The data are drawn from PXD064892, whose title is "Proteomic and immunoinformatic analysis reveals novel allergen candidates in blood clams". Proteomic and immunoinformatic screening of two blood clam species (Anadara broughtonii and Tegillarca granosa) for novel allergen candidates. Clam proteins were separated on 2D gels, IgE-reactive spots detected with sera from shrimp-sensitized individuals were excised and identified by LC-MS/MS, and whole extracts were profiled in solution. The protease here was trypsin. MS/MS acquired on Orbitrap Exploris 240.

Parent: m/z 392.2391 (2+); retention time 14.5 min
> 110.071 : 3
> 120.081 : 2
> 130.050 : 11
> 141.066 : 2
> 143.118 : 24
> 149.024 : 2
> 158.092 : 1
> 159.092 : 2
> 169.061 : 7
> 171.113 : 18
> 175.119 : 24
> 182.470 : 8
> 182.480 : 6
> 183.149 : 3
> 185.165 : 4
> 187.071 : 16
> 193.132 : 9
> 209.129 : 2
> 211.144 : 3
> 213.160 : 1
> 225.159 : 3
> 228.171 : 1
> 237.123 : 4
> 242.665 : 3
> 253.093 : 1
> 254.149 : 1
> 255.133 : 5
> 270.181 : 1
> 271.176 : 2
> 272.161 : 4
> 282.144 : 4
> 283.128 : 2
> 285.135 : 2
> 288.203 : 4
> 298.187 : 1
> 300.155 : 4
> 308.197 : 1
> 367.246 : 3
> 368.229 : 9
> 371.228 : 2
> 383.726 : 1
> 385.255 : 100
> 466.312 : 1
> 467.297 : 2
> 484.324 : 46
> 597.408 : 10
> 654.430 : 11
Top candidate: not identified